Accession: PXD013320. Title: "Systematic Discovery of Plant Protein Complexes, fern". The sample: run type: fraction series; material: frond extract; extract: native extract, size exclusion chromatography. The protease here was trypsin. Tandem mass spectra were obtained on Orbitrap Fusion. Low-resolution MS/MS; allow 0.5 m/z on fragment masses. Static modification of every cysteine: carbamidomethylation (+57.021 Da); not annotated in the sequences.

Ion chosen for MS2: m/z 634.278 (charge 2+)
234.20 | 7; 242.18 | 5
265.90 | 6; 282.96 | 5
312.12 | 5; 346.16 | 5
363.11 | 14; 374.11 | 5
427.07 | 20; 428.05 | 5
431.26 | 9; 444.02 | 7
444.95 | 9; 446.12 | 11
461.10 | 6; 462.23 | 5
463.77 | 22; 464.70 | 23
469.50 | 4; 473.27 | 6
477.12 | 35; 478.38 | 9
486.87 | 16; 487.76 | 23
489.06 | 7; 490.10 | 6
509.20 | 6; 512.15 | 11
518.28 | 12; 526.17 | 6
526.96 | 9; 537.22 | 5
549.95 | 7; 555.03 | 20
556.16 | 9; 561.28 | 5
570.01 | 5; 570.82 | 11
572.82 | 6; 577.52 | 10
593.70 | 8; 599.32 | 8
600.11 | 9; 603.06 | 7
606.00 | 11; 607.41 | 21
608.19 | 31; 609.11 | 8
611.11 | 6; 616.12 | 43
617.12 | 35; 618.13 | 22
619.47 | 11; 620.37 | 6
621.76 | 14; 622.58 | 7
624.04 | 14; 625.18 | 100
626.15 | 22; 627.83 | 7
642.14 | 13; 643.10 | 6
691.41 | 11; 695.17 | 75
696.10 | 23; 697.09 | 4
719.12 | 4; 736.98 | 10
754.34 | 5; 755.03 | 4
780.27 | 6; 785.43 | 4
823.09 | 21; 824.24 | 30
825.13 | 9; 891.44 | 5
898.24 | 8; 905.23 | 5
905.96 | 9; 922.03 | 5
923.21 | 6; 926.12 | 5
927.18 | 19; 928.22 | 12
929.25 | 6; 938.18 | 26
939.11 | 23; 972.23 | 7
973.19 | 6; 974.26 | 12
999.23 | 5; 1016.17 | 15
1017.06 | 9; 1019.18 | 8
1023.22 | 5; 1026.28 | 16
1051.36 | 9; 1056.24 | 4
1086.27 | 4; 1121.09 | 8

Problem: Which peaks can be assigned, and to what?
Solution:
- 312.12: b3-H2O
- 363.11: y3
- 427.07: b4-H2O
- 428.05: b4-H2O isotope
- 444.95: b4
- 477.12: y4
- 526.17: y9++
- 555.03: b5-H2O
- 556.16: b5-H2O isotope
- 608.19: y5
- 609.11: y5 isotope
- 625.18: precursor-H2O++
- 642.14: b6-H2O
- 695.17: y6
- 696.10: y6 isotope
- 905.23: b8
- 938.18: y8
- 1051.36: y9

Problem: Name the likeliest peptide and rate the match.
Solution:
1. ESLDQSMNESK (prob. 99%)

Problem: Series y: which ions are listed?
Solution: y3, y4, y5, y6, y8 and y9.

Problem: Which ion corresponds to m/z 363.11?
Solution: m/z 363.11 is y3: the last 3 residues (ESK), charge 1+.

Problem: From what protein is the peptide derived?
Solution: Protein disulfide-isomerase (KP509_01G011100, A0A8T2VI33), residues 485 to 495.

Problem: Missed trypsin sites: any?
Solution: There are none.